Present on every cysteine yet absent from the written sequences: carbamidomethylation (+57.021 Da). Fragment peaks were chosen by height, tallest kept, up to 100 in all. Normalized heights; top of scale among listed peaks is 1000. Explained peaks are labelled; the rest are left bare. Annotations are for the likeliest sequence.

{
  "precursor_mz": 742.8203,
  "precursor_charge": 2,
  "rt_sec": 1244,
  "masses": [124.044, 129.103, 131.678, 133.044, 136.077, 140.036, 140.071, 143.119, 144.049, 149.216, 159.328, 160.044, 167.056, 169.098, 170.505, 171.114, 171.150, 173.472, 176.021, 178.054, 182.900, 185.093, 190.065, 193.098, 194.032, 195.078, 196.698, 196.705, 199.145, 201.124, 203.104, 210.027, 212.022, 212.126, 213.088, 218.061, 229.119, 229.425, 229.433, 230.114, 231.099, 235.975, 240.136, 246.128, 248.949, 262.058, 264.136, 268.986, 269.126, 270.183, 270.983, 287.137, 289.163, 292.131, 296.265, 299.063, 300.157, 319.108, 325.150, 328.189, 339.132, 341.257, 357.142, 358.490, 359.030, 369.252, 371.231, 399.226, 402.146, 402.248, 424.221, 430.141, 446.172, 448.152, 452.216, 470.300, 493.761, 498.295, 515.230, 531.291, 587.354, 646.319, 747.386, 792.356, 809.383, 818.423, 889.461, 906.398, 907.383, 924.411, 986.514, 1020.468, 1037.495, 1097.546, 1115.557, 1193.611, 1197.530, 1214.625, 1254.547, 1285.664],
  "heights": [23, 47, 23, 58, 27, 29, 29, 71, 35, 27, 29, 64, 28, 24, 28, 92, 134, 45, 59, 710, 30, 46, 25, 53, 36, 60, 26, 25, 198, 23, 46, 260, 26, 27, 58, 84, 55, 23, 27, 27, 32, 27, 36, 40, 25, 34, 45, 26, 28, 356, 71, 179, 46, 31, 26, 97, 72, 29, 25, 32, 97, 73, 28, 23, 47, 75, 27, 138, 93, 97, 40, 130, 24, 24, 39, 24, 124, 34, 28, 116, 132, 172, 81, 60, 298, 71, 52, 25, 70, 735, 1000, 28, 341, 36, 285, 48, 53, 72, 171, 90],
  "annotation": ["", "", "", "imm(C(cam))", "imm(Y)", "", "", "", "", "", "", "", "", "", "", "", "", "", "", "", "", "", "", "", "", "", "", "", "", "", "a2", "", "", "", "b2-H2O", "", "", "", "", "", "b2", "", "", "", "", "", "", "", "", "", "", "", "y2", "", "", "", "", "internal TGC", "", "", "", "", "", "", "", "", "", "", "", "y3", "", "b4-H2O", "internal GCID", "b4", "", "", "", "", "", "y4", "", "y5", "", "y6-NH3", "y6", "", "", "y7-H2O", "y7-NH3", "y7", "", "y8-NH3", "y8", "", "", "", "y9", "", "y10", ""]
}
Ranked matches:
1) ETGCIDYDELRN 99%
Modified residues: only the fixed ones; Chemical formula: C60H93N17O25S; Matched intensity: 29%; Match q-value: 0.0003; Taxon: Kuenenia stuttgartiensis; Observed mass: 1483.626 Da; Cleavage: one end was not made by the enzyme

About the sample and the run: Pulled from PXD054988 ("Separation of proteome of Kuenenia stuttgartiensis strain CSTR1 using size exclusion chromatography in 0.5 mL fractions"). Sample organism: Candidatus Kuenenia stuttgartensis. The sample: run type: fraction series; strain: CSTR1; material: cell extract; extract: size exclusion fraction F17 (0.5 mL); fraction: F17. The protease here was trypsin. The peptide ions were fragmented by HCD; the mass spectrometer was Orbitrap Fusion.